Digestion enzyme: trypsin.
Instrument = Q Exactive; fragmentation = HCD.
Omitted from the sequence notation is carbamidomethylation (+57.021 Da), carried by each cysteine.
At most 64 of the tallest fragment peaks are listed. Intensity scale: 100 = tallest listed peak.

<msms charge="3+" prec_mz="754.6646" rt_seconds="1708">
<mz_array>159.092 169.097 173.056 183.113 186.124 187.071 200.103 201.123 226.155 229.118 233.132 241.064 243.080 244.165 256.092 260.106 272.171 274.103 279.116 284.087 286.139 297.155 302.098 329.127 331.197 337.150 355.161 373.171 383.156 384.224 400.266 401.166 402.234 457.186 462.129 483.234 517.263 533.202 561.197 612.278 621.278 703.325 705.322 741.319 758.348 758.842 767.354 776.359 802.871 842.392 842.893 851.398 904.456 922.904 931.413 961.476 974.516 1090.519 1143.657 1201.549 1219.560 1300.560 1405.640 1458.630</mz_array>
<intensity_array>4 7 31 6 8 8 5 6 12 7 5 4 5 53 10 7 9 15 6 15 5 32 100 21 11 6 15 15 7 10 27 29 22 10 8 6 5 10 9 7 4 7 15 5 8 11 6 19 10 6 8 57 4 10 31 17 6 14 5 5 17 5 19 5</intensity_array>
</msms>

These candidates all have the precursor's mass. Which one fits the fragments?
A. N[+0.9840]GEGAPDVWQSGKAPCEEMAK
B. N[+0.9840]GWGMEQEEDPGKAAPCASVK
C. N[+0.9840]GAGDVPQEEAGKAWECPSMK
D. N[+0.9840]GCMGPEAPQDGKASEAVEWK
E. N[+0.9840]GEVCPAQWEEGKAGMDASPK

N[+0.9840]GEVCPAQWEEGKAGMDASPK (E). b and y ions matched to peaks: 3 for A, 1 for B, 1 for C, 1 for D and 20 for E.

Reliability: 98%
Peaks accounted for:
244.165 → y2
331.197 → y3
402.234 → y4
517.263 → y5
705.322 → y7
776.359 → y8
904.456 → y9
961.476 → y10
1090.519 → y11
1219.560 → y12
1405.640 → y13
703.325 → y13^2+
767.354 → y14^2+
802.871 → y15^2+
851.398 → y16^2+
931.413 → y17^2+
173.056 → b2
302.098 → b3
401.166 → b4
561.197 → b5
226.155 → y2-18
384.224 → y4-18
758.348 → y8-18
1201.549 → y12-18
758.842 → y14-17^2+
842.392 → y16-18^2+
922.904 → y17-17^2+
284.087 → b3-18
383.156 → b4-18
274.103 → a3
373.171 → a4
533.202 → a5
169.097 → internal PA
186.124 → internal GK
187.071 → internal GE
200.103 → internal AQ
201.123 → internal EV-28
229.118 → internal EV
260.106 → internal VC
286.139 → internal GEV
297.155 → internal PAQ
329.127 → internal CPA
457.186 → internal CPAQ
483.234 → internal PAQW
612.278 → internal PAQWE
741.319 → internal PAQWEE
159.092 → imm W
842.893 → y16-18^2+ isotope